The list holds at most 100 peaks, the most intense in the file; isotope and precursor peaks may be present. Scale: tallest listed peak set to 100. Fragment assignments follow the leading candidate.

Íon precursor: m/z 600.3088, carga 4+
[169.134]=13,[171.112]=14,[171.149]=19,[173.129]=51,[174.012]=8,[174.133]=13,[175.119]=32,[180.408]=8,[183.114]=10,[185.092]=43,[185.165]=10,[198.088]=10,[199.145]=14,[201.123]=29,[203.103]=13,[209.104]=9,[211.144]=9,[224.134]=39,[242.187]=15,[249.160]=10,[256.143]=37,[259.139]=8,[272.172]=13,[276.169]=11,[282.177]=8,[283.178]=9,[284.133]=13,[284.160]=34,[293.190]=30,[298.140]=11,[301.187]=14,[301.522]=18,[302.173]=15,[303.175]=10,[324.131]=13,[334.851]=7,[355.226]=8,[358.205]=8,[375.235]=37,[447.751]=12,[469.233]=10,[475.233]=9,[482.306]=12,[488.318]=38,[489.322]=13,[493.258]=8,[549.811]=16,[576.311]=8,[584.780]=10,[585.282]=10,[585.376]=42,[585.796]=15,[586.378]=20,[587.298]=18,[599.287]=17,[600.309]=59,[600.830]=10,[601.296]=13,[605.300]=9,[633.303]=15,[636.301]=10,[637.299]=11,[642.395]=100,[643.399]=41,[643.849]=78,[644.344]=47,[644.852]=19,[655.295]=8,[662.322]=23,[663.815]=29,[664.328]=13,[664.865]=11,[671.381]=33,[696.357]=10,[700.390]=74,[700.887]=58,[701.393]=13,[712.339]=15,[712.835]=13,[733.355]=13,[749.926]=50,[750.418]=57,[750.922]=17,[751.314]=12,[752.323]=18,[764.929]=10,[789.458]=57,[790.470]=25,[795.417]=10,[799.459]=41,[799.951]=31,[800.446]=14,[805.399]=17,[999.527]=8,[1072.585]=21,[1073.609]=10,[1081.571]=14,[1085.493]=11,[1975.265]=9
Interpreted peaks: 175.119: y(1); 198.088: b(3)-H2O; 259.139: y(2)-NH3; 276.169: y(2); 293.190: y(5)^2; 324.131: internal-HEG; 358.205: y(3)-NH3; 375.235: y(3); 475.233: b(14)^3; 488.318: y(4); 489.322: y(4) M+1; 585.282: internal-PWFGP; 585.376: y(5); 586.378: y(5) M+1; 600.309: precursor^4; 642.395: y(6); 643.399: y(6) M+1; 663.815: b(13)^2; 712.339: b(14)^2; 712.835: b(14)^2 M+1; 789.458: y(7); 1072.585: y(9)
Candidates:
1) GTGIAHSIHEGHEPWFGPLVTR: 90%
Modified residues: none; Molecular formula: C109H160N32O30; Precursor mass error: +3.4 ppm; Cleavages seen: 9 of 21; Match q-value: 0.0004; Measured neutral mass: 2397.206 Da; Residues the ladder does not order: G1-E13

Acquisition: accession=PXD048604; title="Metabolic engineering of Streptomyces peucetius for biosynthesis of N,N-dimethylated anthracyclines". The sample comes from Streptomyces peucetius subsp. caesius. Proteolysis was carried out with trypsin. Instrument: Q Exactive HF; fragmentation: HCD.